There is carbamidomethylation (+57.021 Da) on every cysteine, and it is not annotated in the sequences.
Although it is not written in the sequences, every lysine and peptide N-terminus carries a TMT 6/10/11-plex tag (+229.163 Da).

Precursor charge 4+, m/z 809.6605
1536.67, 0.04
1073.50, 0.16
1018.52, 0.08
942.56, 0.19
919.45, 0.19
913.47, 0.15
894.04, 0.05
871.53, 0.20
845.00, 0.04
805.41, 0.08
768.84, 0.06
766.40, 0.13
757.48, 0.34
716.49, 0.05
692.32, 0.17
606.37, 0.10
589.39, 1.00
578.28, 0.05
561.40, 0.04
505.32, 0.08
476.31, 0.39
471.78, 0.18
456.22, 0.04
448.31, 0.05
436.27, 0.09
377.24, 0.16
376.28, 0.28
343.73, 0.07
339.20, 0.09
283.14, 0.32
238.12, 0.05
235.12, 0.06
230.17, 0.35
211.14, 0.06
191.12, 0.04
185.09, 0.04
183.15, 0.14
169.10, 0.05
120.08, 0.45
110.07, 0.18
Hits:
  FVLPANAFASPLQNPDNHCFCTEK 0.99
Chemical formula: C139[13C]8H221N35[15N]2O41S2; Calculated mass: 3234.5996 Da; Error: +4.1 ppm; Explained intensity: 82%; Bonds covered: 13 of 23; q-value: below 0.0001; Neutral mass: 3234.613 Da; Order not shown by the fragments: P4-A5, F8-N14, P15-H18
Annotation: y1 = 376.28 | y2 = 505.32 | y3 = 606.37 | y4 = 766.40 | y5 = 913.47 | y6 = 1073.50 | y10 = 1536.67 | y10^2+ = 768.84 | b1 = 377.24 | b2 = 476.31 | b3 = 589.39 | b5 = 757.48 | b6 = 871.53 | b7 = 942.56 | a2 = 448.31 | a3 = 561.40 | p-NH3^4+ = 805.41 | internal-PA = 169.10 | internal-LP-CO = 183.15 | internal-SP = 185.09 | internal-LP = 211.14 | internal-PAN = 283.14 | internal-PLQ = 339.20 | imm(H) = 110.07 | imm(F) = 120.08 | cleaved tag = 230.17

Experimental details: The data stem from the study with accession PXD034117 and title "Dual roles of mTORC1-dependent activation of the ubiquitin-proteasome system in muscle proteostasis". Source organism: Mus musculus. The sample: material: skeletal muscle. The protease used was trypsin. Acquisition instrument: Q Exactive HF.